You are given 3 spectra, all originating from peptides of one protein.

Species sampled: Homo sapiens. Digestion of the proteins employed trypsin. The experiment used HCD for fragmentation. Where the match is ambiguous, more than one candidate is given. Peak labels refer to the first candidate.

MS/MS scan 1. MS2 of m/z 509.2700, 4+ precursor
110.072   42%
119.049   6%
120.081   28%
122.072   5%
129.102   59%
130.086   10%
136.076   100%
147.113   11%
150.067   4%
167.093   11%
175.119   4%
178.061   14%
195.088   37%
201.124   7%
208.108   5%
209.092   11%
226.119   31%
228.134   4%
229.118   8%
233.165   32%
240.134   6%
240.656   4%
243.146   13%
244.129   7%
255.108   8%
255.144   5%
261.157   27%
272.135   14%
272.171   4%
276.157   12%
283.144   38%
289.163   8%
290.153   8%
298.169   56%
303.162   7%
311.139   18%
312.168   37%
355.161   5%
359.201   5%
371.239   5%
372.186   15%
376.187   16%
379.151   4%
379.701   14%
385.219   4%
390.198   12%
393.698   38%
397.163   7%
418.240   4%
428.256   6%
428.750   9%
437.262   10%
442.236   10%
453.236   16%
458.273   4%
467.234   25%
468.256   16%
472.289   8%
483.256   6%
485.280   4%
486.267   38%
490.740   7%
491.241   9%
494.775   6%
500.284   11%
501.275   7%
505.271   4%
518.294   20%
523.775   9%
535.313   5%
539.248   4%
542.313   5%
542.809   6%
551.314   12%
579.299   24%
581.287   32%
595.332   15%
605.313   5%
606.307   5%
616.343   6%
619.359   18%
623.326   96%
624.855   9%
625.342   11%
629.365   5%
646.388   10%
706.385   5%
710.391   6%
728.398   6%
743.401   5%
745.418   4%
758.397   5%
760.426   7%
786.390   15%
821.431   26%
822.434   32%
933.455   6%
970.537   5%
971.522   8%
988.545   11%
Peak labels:
ion	m/z
y1	147.11
y2	261.16
y3	390.20
y4	518.29
y5	646.39
y6	760.43
y7^2	437.26
y8	988.55
y8^2	494.78
y9^2	551.31
y10^2	624.86
y11^2	706.39
b2	272.14
b3	385.22
b4	486.27
b5	623.33
b5^2	312.17
b6	786.39
b6^2	393.70
b7	933.46
b7^2	467.23
b8^2	523.78
b9^2	581.29
y1-18	129.10
y1-17	130.09
y2-18	243.15
y2-17	244.13
y3-18	372.19
y4-18	500.28
y5-17	629.37
y6-17	743.40
y7-18^2	428.26
y7-17^2	428.75
y8-18	970.54
y8-17	971.52
y9-18^2	542.31
y9-17^2	542.81
y10-17^2	616.34
b2-17	255.11
b4-18	468.26
b5-18	605.31
b5-17	606.31
b5-18^2	303.16
a4	458.27
a5	595.33
a6	758.40
ID-28 internal	201.12
LN internal	228.13
ID internal	229.12
YF-28 internal	283.14
YF internal	311.14
RIT internal	371.24
FID internal	376.19
YFID internal	539.25
imm(H)	110.07
imm(F)	120.08
imm(Y)	136.08
Proposed peptide: DRITHYFIDLNKKENK (confidence 90%)

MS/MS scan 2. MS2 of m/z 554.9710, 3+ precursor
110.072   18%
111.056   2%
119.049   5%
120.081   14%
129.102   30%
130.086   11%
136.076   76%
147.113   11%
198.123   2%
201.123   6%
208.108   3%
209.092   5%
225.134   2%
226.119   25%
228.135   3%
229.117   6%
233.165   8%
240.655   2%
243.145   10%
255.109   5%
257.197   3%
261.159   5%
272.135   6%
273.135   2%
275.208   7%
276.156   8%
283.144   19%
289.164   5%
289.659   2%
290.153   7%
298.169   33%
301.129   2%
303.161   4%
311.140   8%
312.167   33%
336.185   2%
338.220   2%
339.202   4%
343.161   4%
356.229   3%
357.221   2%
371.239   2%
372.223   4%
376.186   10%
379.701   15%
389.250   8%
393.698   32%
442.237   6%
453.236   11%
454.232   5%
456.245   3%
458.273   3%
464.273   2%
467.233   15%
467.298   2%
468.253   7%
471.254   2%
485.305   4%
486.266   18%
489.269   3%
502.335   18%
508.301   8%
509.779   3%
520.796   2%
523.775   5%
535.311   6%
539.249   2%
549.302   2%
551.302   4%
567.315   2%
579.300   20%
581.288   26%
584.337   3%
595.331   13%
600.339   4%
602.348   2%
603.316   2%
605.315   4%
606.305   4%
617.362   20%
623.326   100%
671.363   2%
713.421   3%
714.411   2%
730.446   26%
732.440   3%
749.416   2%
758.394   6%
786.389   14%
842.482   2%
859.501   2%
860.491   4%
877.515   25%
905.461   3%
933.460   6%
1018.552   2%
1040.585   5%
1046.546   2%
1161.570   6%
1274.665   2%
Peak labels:
ion	m/z
y1	147.11
y2	275.21
y3	389.25
y4	502.34
y5	617.36
y6	730.45
y7	877.52
y8	1040.59
y8^2	520.80
b2	272.14
b4	486.27
b5	623.33
b5^2	312.17
b6	786.39
b6^2	393.70
b7	933.46
b7^2	467.23
b8	1046.55
b8^2	523.78
b9	1161.57
b9^2	581.29
y1-18	129.10
y1-17	130.09
y2-18	257.20
y3-18	371.24
y3-17	372.22
y4-17	485.31
y5-17	600.34
y6-17	713.42
y7-18	859.50
y7-17	860.49
b2-17	255.11
b4-18	468.25
b5-18	605.32
b5-17	606.31
b5-18^2	303.16
a3	357.22
a4	458.27
a5	595.33
a6	758.39
a7	905.46
a8	1018.55
ID-28 internal	201.12
LN internal	228.14
ID internal	229.12
FI-28 internal	233.17
NK internal	243.15
FI internal	261.16
HY-28 internal	273.14
YF-28 internal	283.14
HY internal	301.13
YF internal	311.14
DLN internal	343.16
LNK internal	356.23
FID internal	376.19
IDLN internal	456.25
DLNK internal	471.25
FIDL internal	489.27
RITH internal	508.30
YFID internal	539.25
imm(H)	110.07
imm(F)	120.08
imm(Y)	136.08
Proposed peptide: DRITHYFIDLNKK (confidence 99%)

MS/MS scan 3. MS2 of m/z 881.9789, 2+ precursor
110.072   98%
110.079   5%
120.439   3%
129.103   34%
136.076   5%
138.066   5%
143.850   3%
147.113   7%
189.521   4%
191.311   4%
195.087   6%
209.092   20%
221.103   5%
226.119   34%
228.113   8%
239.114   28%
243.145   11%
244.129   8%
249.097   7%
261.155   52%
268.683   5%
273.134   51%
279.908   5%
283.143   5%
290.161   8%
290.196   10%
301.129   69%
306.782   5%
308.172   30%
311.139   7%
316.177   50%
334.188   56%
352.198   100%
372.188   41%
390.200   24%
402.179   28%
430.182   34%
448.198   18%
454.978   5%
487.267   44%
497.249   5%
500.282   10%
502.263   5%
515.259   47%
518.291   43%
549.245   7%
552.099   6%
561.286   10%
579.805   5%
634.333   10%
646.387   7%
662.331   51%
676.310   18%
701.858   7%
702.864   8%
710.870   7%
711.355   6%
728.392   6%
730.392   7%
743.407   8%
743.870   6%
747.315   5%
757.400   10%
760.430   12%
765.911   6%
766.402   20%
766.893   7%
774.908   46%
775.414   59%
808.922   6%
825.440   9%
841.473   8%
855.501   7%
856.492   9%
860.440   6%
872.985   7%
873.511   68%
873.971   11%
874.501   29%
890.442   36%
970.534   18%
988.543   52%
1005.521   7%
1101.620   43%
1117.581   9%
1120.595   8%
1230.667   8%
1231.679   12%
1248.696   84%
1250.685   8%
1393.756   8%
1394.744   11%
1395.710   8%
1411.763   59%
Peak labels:
ion	m/z
y1	147.11
y2	261.16
y3	390.20
y4	518.29
y5	646.39
y6	760.43
y7	873.51
y8	988.54
y9	1101.62
y10	1248.70
y11	1411.76
y12^2	774.91
y13^2	825.44
b3	352.20
b4	515.26
b5	662.33
b6	775.41
b7	890.44
b8^2	502.26
b9	1117.58
b13^2	808.92
y1-18	129.10
y2-18	243.15
y2-17	244.13
y3-18	372.19
y4-18	500.28
y6-17	743.41
y7-18	855.50
y7-17	856.49
y8-18	970.53
y10-18	1230.67
y10-17	1231.68
y11-18	1393.76
y11-17	1394.74
y12-18^2	765.91
y12-17^2	766.40
b3-18	334.19
b4-18	497.25
b6-18	757.40
a4	487.27
a5	634.33
precursor-18^2	872.99
TH-18 internal	221.10
TH internal	239.11
HY-28 internal	273.13
YF-28 internal	283.14
HY internal	301.13
YF internal	311.14
THY internal	402.18
HYF internal	448.20
THYF internal	549.25
HYFI internal	561.29
imm(H)	110.07
imm(Y)	136.08
Proposed peptide: ITHYFIDLNKKENK (confidence 99%)

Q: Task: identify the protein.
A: Phytanoyl-CoA hydroxylase-interacting protein-like (PHYHIPL, Q96FC7).

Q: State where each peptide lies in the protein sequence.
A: DRITHYFIDLNKK (78-90), DRITHYFIDLNKKENK (78-93), ITHYFIDLNKKENK (80-93).

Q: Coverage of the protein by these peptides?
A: 16 of 376 residues (4%).